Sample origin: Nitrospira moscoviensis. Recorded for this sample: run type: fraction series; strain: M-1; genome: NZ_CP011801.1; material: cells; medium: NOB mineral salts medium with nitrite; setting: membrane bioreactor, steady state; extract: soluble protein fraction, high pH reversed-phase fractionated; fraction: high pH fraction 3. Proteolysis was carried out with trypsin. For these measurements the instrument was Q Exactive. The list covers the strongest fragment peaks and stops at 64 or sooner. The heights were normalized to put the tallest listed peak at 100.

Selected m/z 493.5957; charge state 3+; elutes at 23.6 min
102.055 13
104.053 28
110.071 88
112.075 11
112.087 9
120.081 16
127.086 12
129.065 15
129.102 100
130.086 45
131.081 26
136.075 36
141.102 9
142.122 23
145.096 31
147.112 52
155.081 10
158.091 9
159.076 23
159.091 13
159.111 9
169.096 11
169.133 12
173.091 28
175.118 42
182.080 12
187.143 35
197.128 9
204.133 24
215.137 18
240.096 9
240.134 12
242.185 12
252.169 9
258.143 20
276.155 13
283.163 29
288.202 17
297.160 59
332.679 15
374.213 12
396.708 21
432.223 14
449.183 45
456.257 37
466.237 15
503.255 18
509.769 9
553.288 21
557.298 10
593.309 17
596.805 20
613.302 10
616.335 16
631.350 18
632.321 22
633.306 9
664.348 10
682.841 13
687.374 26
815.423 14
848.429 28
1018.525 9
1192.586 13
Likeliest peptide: RLGEHAQALEQAR
Probability correct: 0.98
Mods: none; Formula: C61H103N23O20; Mass error: -6.6 ppm; Intensity explained: 31%; Backbone bonds with an ion: 8 of 12; Source protein: YkgJ family cysteine cluster protein (NITMOv2_4417, A0A0K2GJI4); Organism: Nitrospira moscoviensis
Marked peaks:
  110.071 H immonium
  297.160 b5++
  175.118 y1
  456.257 b4
  687.374 y6
  553.288 b10++
  396.708 b7++
  503.255 y4
  593.309 b5
  616.335 y5
  332.679 b6++
  432.223 b8++
  102.055 E immonium
  127.086 b2-NH3++
  374.213 y3
  664.348 b6
  158.091 y1-NH3
  112.087 R-NH3 immonium